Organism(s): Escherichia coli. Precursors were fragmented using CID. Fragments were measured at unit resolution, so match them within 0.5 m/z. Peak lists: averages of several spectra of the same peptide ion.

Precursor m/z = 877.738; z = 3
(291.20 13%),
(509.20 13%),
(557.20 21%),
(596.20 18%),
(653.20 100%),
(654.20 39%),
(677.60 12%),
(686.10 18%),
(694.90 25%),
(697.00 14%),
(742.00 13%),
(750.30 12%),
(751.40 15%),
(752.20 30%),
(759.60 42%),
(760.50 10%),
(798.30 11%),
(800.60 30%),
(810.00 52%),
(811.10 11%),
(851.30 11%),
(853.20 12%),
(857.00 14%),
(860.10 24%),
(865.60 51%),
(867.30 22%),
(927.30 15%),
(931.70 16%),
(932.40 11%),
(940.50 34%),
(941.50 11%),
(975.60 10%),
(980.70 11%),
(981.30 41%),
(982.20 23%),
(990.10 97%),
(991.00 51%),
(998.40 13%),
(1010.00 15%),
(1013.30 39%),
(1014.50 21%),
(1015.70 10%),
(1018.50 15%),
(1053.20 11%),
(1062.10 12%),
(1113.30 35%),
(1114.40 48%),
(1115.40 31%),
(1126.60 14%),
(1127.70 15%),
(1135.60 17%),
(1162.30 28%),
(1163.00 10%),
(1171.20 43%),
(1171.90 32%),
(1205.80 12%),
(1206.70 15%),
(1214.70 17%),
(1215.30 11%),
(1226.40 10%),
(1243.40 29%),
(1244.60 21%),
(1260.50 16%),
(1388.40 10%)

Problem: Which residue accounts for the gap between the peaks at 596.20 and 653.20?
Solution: Gap of 57.00 observed, consistent with residue mass 57.02 for glycine (G).

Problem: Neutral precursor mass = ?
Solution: (m/z − 1.00728) × 3 = 2630.192 Da.

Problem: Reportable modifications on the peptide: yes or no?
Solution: Negative.

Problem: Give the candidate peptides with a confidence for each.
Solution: PSFHDLTEADFQETFNVGSFASGK
Match probability: 99%
Competing matches: none

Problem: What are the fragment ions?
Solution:
  509.20 y(5)
  557.20 b(10)²⁺
  596.20 y(6)
  653.20 y(7)
  654.20 y(7) 13C
  694.90 b(12)²⁺
  750.30 b(13)-H2O²⁺
  752.20 y(8)
  759.60 y(14)²⁺ or b(13)²⁺
  798.30 b(7)
  810.00 b(14)²⁺
  853.20 y(16)²⁺
  927.30 b(8)
  940.50 b(16)²⁺
  990.10 b(17)²⁺
  998.40 b(9)
  1013.30 y(10)
  1018.50 b(18)²⁺
  1062.10 b(19)²⁺
  1113.30 b(10)
  1114.40 y(11)
  1115.40 y(11) 13C
  1135.60 b(20)²⁺
  1171.20 b(21)²⁺
  1226.40 y(12)-NH3
  1243.40 y(12)
  1244.60 y(12) 13C
  1260.50 b(11)
  1388.40 b(12)

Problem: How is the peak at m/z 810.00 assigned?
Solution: You are looking at b(14)²⁺ at m/z 810.00, which corresponds to the first 14 residues (PSFHDLTEADFQET), charge 2+.

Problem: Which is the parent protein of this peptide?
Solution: 2-oxoglutarate dehydrogenase E1 component (sucA, P0AFG3), residues 125 to 148.